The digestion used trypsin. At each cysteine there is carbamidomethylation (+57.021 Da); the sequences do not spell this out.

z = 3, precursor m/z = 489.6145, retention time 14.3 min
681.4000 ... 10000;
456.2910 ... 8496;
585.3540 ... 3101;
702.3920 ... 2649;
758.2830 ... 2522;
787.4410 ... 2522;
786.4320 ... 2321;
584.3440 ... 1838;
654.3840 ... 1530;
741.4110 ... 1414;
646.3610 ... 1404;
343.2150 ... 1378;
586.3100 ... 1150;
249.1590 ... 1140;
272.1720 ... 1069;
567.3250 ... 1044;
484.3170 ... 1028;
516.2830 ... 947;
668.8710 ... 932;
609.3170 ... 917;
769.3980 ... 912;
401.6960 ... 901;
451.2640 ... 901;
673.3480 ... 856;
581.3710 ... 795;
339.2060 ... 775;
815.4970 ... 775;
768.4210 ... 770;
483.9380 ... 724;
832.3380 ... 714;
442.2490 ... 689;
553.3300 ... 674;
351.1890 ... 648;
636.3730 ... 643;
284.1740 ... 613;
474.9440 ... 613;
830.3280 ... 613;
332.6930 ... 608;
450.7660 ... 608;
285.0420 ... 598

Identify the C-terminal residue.
Arginine (R).

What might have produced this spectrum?
LKELSTNPQLAPR, 99%

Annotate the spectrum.
y_2 272.1720, y_3 343.2150, y_4 456.2910, y_5 584.3440, y_6 681.4000, b_4 484.3170, b_7 786.4320, b_8++ 442.2490, y_5-NH3 567.3250, y_6-NH3++ 332.6930, y_12-NH3++ 668.8710, b_5-H2O 553.3300, b_6-H2O 654.3840, b_7-H2O 768.4210, b_7-NH3 769.3980, parent-NH3+++ 483.9380